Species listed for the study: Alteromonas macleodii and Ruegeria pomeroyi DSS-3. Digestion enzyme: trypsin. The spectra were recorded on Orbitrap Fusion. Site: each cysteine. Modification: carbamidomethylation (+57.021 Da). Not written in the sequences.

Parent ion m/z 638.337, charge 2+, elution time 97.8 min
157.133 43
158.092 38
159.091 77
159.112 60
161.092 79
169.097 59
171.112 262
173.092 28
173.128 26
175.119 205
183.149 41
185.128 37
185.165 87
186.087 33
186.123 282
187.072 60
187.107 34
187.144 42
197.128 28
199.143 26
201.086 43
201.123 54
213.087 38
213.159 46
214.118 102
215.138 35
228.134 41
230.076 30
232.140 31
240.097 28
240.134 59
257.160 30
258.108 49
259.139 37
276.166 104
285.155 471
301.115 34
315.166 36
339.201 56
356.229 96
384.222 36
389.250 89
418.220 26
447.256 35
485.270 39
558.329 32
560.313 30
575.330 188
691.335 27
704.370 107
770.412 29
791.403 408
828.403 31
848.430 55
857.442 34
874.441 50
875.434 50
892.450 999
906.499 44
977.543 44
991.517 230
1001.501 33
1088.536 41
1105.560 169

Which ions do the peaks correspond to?
y1+ +R	175.12
y2+ +T	276.17
y3+ +L	389.25
y4+ +W	575.33
y5+ +E	704.37
y6+ +S	791.40
y7+ +T	892.45
y8+ +V	991.52
y9+ +N	1105.56
b2+ +GL	171.11
b3+ +N	285.16
b4+ +V	384.22
b5+ +T	485.27
y1-NH3+	158.09
y2-NH3+	259.14
y7-H2O+	874.44
y9-NH3+	1088.54
a3+	257.16
a4+	356.23
int VT-CO	173.13
int NV-CO	186.12
int LT-CO	187.14
int LT-H2O	197.13
int VT	201.12
int NV	214.12
int LT	215.14
int LN	228.13
int NVT	315.17
imm(W)	159.09

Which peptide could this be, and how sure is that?
1) GLNVTSEWLTR (prob. 0.99)

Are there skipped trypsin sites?
The peptide contains none.